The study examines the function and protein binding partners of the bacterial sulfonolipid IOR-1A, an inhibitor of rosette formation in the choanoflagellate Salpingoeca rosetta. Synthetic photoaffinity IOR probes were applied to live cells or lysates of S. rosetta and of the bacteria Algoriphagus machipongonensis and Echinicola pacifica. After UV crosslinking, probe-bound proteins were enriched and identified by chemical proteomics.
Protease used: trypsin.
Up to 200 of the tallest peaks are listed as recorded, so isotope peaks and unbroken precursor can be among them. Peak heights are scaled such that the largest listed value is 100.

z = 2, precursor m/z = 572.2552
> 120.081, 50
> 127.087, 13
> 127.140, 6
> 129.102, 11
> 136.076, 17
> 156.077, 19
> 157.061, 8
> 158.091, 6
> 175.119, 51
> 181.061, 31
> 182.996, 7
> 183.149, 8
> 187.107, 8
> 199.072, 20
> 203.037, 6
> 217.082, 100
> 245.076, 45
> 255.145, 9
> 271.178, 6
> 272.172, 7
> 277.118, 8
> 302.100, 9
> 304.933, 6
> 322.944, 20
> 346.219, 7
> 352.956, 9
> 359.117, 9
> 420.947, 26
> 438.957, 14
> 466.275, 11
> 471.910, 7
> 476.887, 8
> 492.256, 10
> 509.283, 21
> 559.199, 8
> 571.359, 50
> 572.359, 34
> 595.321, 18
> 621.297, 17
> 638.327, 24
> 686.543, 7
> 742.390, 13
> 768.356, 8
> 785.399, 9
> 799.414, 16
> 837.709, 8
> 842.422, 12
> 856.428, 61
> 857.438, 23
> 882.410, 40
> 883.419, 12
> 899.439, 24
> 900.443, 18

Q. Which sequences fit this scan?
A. DEGGFEYK[Carbamyl]R
Estimated probability: 90%

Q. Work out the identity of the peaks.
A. 120.081: Imm-F | 136.076: Imm-Y | 158.091: y1-NH3 | 175.119: y1 | 217.082: a2 | 245.076: b2 | 277.118: internal FE | 302.100: b3 | 346.219: y2 | 359.117: b4 | 492.256: y3-NH3 | 509.283: y3 | 621.297: y4-NH3 | 638.327: y4 | 768.356: y5-NH3 | 785.399: y5 | 842.422: y6 | 882.410: y7-NH3 | 883.419: y7-NH3+i | 899.439: y7 | 900.443: y7+i

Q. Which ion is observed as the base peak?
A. Ion a2 is the peak at m/z 217.082: the first 2 residues (DE), charge 1+, minus CO.